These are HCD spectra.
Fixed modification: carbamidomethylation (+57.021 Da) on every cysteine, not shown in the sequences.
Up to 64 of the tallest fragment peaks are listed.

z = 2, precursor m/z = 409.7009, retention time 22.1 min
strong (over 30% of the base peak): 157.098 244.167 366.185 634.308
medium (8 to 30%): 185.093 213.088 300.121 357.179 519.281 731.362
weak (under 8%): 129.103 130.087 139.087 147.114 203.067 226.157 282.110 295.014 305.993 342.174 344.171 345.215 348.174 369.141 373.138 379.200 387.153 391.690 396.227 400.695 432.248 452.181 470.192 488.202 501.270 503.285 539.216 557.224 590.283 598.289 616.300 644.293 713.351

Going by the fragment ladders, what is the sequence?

With m/z 409.7009 and charge 2+, the precursor has a neutral mass of 817.387 Da.

y series, reading in from the C-terminus, initial value water plus a proton (19.018):
y1 147.114: +128.096 = K
y2 244.167: +97.053 = P
y3 345.215: +101.048 = T
y4 432.248: +87.033 = S
y5 519.281: +87.033 = S
y6 634.308: +115.027 = D
y7 731.362: +97.054 = P
From the last y ion to the intact peptide (MH+): 87.03 = S

b ladder, starting at 1.007 for a proton, read from the N-terminus:
b2 185.093: +184.086 = a gap, perhaps P + S
b3 300.121: +115.028 = D
b4 387.153: +87.032 = S

The peptide in the match is SPDSSTPK, at 817.382 Da by calculation.

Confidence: 0.99
What each peak is:
| m/z | ion |
|---|---|
| 129.103 | y_1-H2O |
| 130.087 | y_1-NH3 |
| 147.114 | y_1 |
| 157.098 | a_2 |
| 185.093 | b_2 |
| 203.067 | int. DS |
| 213.088 | int. PD |
| 226.157 | y_2-H2O |
| 244.167 | y_2 |
| 282.110 | b_3-H2O |
| 300.121 | b_3 |
| 345.215 | y_3 |
| 357.179 | y_7-H2O 2+ |
| 366.185 | y_7 2+ |
| 369.141 | b_4-H2O |
| 387.153 | b_4 |
| 400.695 | precursor-H2O 2+ |
| 432.248 | y_4 |
| 488.202 | int. PDSST |
| 501.270 | y_5-H2O |
| 519.281 | y_5 |
| 557.224 | b_6-H2O |
| 616.300 | y_6-H2O |
| 634.308 | y_6 |
| 713.351 | y_7-H2O |
| 731.362 | y_7 |